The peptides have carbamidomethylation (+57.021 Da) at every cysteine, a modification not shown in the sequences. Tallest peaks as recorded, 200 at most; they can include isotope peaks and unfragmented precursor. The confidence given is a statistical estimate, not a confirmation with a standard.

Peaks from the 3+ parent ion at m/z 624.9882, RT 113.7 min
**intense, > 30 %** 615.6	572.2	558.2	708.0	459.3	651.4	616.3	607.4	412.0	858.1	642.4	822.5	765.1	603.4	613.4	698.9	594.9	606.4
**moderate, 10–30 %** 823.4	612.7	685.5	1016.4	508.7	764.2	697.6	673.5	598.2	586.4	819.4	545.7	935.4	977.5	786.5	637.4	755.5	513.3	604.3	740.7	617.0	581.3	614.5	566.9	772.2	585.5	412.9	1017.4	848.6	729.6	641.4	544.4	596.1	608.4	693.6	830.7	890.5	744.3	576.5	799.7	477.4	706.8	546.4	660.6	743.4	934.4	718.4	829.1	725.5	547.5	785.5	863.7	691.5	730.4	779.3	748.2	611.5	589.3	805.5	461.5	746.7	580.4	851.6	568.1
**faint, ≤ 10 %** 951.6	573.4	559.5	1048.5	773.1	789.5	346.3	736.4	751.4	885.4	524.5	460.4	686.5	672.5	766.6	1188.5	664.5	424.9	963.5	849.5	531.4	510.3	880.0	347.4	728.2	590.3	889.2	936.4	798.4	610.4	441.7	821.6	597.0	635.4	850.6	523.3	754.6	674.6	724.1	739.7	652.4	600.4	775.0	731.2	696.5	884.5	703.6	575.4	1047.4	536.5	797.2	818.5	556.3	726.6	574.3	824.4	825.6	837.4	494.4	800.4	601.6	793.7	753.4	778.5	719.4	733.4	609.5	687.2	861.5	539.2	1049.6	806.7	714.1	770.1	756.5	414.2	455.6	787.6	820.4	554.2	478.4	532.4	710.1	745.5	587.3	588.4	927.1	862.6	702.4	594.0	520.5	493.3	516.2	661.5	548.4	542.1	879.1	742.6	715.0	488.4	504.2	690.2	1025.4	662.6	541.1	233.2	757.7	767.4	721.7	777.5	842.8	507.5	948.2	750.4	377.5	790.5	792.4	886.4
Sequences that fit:
* GTWGEHEIDYILIAQK	99%
Chemical formula: C86H129N21O26 | Calculated mass: 1871.9418 Da | Neutral mass: 1871.943 Da | Order not fixed by the main ion series: E5-H6, E7-I8, A14-K16
Labelled peaks: 346.3 [y3] | 459.3 [y4] | 572.2 [y5] | 685.5 [y6] | 848.6 [y7] | 963.5 [y8] | 603.4 [y10^2] | 736.4 [y12^2] | 765.1 [y13^2] | 858.1 [y14^2] | 606.4 [y15^3] | 1025.4 [b9] | 1188.5 [b10] | 594.9 [b10^2] | 651.4 [b11^2] | 708.0 [b12^2] | 642.4 [b11-H2O^2] | 698.9 [b12-H2O^2] | 513.3 [b9^2 or b5-H2O] | 460.4 [y4 isotope] | 573.4 [y5 isotope] | 686.5 [y6 isotope] | 849.5 [y7 isotope]

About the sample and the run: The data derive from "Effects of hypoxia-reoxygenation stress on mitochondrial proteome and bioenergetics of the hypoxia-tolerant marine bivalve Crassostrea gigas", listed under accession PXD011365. Sample: Magallana gigas. The sample: material: gill mitochondria; extract: phosphoprotein-enriched mitochondrial proteins. The proteins were cleaved with trypsin. MS/MS fragmentation: CID. Fragment tolerance: 0.5 m/z.